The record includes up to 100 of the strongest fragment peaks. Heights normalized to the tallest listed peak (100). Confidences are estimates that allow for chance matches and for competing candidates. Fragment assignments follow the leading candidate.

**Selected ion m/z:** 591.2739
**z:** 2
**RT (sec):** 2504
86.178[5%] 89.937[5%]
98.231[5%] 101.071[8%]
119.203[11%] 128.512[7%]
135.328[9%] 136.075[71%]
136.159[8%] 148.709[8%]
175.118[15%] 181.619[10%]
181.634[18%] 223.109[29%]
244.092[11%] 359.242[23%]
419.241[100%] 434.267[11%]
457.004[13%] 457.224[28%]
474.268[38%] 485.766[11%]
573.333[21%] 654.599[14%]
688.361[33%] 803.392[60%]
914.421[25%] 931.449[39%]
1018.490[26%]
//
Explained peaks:
immonium Q 101.071
immonium Y 136.075
y1 175.118
a2 223.109
internal QD 244.092
y3 359.242
y8-H2O++ 457.224
y4 474.268
y5 573.333
y6 688.361
y7 803.392
y8-NH3 914.421
y8 931.449
y9 1018.490
Match: YSQDDVDALR
Chance of being right: 0.99
Calculated monoisotopic mass: 1180.5360 Da; Share of listed intensity explained: 65%; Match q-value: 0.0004; Neutral mass: 1180.533 Da; Order taken from the database: A8-L9

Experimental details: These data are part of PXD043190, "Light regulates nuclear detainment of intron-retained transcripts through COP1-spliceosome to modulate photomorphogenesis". The biological source of the sample is Arabidopsis thaliana. Digestion enzyme: trypsin. Run on Orbitrap Fusion, fragmented with HCD.